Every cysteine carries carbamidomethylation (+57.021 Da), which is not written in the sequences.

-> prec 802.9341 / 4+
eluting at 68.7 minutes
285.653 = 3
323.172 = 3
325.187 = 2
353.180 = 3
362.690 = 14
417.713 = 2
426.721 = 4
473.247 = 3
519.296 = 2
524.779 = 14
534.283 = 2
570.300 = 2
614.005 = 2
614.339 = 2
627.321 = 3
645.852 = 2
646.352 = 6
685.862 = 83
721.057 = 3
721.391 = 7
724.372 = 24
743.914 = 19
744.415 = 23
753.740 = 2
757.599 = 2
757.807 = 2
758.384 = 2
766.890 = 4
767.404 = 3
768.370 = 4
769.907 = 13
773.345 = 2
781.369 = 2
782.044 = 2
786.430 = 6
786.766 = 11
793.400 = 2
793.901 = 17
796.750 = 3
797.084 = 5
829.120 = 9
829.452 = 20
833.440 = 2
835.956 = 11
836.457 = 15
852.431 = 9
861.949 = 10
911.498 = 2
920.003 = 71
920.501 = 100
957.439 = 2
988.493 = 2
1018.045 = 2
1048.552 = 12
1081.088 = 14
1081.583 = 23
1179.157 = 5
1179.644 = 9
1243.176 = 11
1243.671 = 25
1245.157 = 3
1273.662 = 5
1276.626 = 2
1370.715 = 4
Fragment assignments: {"y5": 473.247, "y6 +P": 570.300, "y6^2+": 285.653, "y7 +G": 627.321, "y8 +P": 724.372, "y8^2+": 362.690, "y9 +Q": 852.431, "y9^2+": 426.721, "y11 +PV": 1048.552, "y11^2+": 524.779, "y13 +PQ": 1273.662, "y14 +P": 1370.715, "y14^2+": 685.862, "y16^2+ +PA": 769.907, "y18^2+ +PS": 861.949, "b13^2+": 645.852, "b15^2+ +PV": 743.914, "b17^2+ +PS": 835.956, "b19^2+ +PA": 920.003, "b22^2+ +PPQ": 1081.088, "b22^3+": 721.057, "b24^3+ +PV": 786.430, "b25^2+ +Q": 1243.176, "b25^3+": 829.120, "y9-H2O^2+": 417.713, "int. PPQ": 323.172, "int. QPV": 325.187, "int. PSPA": 353.180, "int. PPQPV": 519.296, "b15^2+ isotope": 744.415, "b24^3+ isotope": 786.766, "b25^3+ isotope": 829.452, "b17^2+ isotope": 836.457, "b19^2+ isotope": 920.501, "b22^2+ isotope": 1081.583, "b25^2+ isotope": 1243.671}
Putative peptide: RANSVQAARPAPAPVPSPAPPQPVQPGPPGGSR [probable]
Theoretical neutral mass: 3207.7014 Da
Share of listed intensity explained: 86%
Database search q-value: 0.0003
Protein match: Rabphilin-3A (Rph3a, P47708)
Organism: Mus musculus
Neutral mass: 3207.707 Da
Order not fixed by the main ion series: R1-A13, P14-V15, P16-S17, P18-A19, P21-Q22, P23-V24, P29-R33

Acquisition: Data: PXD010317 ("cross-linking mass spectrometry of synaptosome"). Sample organism: Mus musculus. Experimental condition: run type: fraction series; strain: C57BL/6; material: hippocampus; extract: synaptosome fraction; treatment: DSSO cross-linking; fraction: SCX fraction 17. The digestion used trypsin. The peptide ions were fragmented by CID; the mass spectrometer was LTQ Orbitrap Elite.